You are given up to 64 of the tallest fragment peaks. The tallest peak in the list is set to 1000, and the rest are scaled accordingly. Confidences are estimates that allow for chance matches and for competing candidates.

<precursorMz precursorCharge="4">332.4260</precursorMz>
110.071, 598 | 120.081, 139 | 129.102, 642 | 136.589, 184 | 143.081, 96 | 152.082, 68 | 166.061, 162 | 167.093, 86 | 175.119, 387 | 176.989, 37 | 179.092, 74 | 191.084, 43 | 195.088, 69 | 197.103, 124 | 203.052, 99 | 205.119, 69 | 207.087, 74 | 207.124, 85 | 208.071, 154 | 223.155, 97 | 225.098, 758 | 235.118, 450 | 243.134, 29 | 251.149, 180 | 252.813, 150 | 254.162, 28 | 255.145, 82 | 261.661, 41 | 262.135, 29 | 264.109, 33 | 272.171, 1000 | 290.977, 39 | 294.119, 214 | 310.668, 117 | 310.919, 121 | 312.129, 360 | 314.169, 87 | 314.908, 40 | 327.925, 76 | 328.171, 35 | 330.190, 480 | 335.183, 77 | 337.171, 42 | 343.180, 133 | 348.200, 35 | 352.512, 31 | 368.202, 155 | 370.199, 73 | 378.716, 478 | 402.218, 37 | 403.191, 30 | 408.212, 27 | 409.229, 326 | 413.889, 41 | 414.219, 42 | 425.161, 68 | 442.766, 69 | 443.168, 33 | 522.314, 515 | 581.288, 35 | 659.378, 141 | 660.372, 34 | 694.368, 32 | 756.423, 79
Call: SHSMKPHLHPR, 99%
Formula: C57H91N21O14S
Calculated mass: 1325.6775 Da
Mass error: -2.0 ppm
Protein: Lysozyme g-like protein 2 (LYG2, Q86SG7)
Protein positions: 24-34
Neutral mass: 1325.675 Da
Residues the ladder does not order: none
Interpreted peaks:
* 272.17 = y2
* 225.10 = b2
* 110.07 = imm. H
* 522.31 = y4
* 330.19 = y5++
* 378.72 = y6++
* 235.12 = int(PH)
* 175.12 = y1
* 312.13 = b3
* 409.23 = y3
* 294.12 = b3-H2O
* 136.59 = y2++
* 251.15 = int(HL)
* 368.20 = y9+++
* 252.81 = y6+++
* 659.38 = y5
* 197.10 = a2
* 310.92 = y10++++ iso1
* 310.67 = y10++++
* 223.16 = int(HL-CO)
* 207.12 = int(PH-CO)
* 255.15 = y2-NH3
* 756.42 = y6
* 327.93 = p-H2O++++
* 207.09 = b2-H2O
* 370.20 = y6-NH3++
* 205.12 = y3++
* 442.77 = y7++
* 425.16 = b4-H2O
* 413.89 = y10+++
* 261.66 = y4++
* 348.20 = int(PHL)
* 328.17 = p-NH3++++
* 443.17 = b4
* 352.51 = b9+++
* 403.19 = b7++
* 254.16 = y2-H2O

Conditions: The sample comes from Homo sapiens. Note that fragmentation was by HCD.